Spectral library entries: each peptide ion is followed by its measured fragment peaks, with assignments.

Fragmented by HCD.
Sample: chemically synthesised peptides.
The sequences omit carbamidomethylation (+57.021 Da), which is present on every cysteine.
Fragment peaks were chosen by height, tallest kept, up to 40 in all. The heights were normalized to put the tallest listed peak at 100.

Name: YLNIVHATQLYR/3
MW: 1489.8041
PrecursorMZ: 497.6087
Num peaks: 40
110.071 4 imm(H)
120.081 3
136.076 56 imm(Y)
147.044 2
175.119 3 y1
200.139 8 int LN-CO
228.134 13 int LN
249.159 53 a2
277.154 14 b2
327.202 4 int NIV
341.221 2 int LNI
391.198 3 b3
402.559 3
430.211 3
436.221 2 y7-NH3++
444.736 19 y7++
451.263 3 y3
464.259 4 int NIVH
469.910 17
491.927 4 parent-NH3+++
494.272 17 y8++
499.267 3
535.295 3
550.813 9 y9++
555.805 3
579.322 4 y4
586.257 3
590.810 3
598.830 2 y10-H2O++
599.322 11 y10-NH3++
607.835 100 y10++
613.320 7
655.867 3 y11-NH3++
664.378 39 y11++
680.370 8 y5
704.360 3
751.409 18 y6
888.468 20 y7
987.531 9 y8
988.548 3
Confidence: firm

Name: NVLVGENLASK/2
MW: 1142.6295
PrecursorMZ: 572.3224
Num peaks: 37
141.102 2
147.113 1 y1
169.097 4
185.165 5 int VL-CO
186.124 77 a2
213.160 4 int VL
214.118 67 b2
234.144 4 y2
282.182 1
299.208 5 a3
305.181 4 y3
309.192 1 b3-H2O
310.175 2 b3-NH3
327.202 50 b3
398.273 1 a4
409.231 1
426.271 9 b4
465.765 7 y9++
515.252 3
520.294 3
532.312 3 y5
554.250 1
563.320 2 parent-H2O++
563.813 3 parent-NH3++
661.351 4 y6
718.373 75 y7
727.288 2
778.400 1
799.438 1 y8-H2O
800.423 1
817.441 73 y8
883.412 1
912.514 1 y9-H2O
913.507 1 y9-NH3
930.525 100 y9
941.416 1
1039.574 7
Confidence: firm